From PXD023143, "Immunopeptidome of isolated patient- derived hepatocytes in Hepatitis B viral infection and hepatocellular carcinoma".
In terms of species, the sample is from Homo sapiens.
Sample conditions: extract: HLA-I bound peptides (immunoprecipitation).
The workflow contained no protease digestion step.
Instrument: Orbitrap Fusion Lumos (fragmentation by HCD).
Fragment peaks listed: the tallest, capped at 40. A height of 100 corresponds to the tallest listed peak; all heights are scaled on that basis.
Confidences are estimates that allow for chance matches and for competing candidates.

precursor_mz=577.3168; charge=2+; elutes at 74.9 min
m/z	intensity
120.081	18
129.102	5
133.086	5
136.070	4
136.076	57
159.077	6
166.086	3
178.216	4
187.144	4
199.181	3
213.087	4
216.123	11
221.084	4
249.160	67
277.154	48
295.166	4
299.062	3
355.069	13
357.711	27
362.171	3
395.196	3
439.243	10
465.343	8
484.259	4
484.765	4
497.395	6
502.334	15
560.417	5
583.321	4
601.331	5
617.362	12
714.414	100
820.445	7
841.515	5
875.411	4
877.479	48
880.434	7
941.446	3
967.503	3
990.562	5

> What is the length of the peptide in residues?
9 amino acid residues.

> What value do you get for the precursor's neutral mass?
Applying (m/z − 1.00728) × 2 yields 1152.619 Da.

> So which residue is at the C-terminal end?
Leucine or isoleucine [L/I].

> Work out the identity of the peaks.
502.334 y4; 617.362 y5; 714.414 y6; 357.711 y6^2; 877.479 y7; 439.243 y7^2; 990.562 y8; 277.154 b2; 249.160 a2; 213.087 internal PD; 583.321 internal PDITR; 136.076 imm Y

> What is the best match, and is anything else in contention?
YLYPDITRL
Match confidence: 0.99

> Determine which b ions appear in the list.
b2.

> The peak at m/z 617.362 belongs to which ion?
The ion observed at m/z 617.362 is y5. It represents the last 5 residues (DITRL), charge 1+.

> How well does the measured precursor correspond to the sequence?
A theoretical m/z of 577.3162 puts the error at +1.0 ppm.

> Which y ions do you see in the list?
y4, y5, y6, y7 and y8.